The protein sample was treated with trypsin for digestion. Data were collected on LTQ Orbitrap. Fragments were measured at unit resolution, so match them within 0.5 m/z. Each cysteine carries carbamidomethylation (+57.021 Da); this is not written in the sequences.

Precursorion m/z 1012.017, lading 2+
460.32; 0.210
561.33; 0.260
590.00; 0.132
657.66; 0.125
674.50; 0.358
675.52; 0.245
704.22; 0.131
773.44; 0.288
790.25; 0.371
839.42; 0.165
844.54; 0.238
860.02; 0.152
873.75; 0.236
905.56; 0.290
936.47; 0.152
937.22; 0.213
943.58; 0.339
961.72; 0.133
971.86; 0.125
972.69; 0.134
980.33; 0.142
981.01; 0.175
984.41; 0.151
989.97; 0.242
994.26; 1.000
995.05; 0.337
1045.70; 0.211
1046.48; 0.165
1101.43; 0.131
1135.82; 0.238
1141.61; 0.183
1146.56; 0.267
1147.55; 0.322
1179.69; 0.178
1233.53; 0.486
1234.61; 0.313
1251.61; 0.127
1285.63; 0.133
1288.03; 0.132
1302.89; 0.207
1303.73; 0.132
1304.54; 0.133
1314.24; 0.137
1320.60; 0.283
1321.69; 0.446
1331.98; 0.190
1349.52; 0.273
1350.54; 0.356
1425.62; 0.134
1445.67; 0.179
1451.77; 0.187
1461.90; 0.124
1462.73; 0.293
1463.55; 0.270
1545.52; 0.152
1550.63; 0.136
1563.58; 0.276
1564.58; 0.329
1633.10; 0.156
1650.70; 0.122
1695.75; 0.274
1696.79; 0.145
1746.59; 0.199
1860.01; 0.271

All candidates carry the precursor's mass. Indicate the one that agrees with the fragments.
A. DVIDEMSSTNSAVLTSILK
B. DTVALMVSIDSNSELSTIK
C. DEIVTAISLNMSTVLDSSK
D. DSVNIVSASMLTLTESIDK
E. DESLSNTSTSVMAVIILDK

DVIDEMSSTNSAVLTSILK, listed as A.

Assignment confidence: 99%
Ion assignments:
m/z 460.32: y4
m/z 561.33: y5
m/z 674.50: y6
m/z 773.44: y7
m/z 790.25: b7
m/z 844.54: y8
m/z 1045.70: y10
m/z 1146.56: y11
m/z 1233.53: y12
m/z 1234.61: y12 M+1
m/z 1320.60: y13
m/z 1349.52: b13
m/z 1445.67: b14-NH3
m/z 1451.77: y14
m/z 1462.73: b14
m/z 1463.55: b14 M+1
m/z 1563.58: b15
m/z 1564.58: b15 M+1
m/z 1650.70: b16
m/z 1695.75: y16
m/z 1696.79: y16 M+1